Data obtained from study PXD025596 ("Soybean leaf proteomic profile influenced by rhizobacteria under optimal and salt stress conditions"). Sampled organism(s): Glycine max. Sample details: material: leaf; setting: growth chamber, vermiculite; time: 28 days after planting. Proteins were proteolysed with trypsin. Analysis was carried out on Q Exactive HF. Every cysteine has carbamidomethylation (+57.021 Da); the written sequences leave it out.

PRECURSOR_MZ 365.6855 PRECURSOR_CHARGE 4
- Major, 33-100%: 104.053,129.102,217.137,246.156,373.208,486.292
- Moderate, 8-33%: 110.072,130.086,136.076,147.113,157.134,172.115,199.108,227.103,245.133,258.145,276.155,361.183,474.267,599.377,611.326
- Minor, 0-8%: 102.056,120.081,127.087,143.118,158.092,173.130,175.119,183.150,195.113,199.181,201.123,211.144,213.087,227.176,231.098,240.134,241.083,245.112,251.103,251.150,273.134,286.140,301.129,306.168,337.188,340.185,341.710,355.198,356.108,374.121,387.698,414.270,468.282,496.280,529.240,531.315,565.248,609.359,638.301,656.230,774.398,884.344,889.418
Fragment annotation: [(175.119, "y1 +R"), (246.156, "y2 +A"), (361.183, "y3 +D"), (474.267, "y4 +L"), (611.326, "y5 +H"), (306.168, "y5++"), (387.698, "y6++ +Y"), (889.418, "y7 +D"), (638.301, "y10++ +KEE"), (158.092, "y1-NH3"), (565.248, "y9-H2O++"), (157.134, "a2"), (356.108, "internal EED-H2O"), (374.121, "internal EED"), (529.240, "internal DYHL"), (102.056, "imm. E"), (110.072, "imm. H"), (136.076, "imm. Y")]
Match: ALKEEDYHLDAR
P(correct): 0.99
Modifications: none | Molecular formula: C63H98N18O22 | Calculated mass: 1458.7103 Da | Precursor mass error: +1.8 ppm | Share of listed intensity explained: 25% | Order not fixed by the main ion series: A1-L2, K3-E5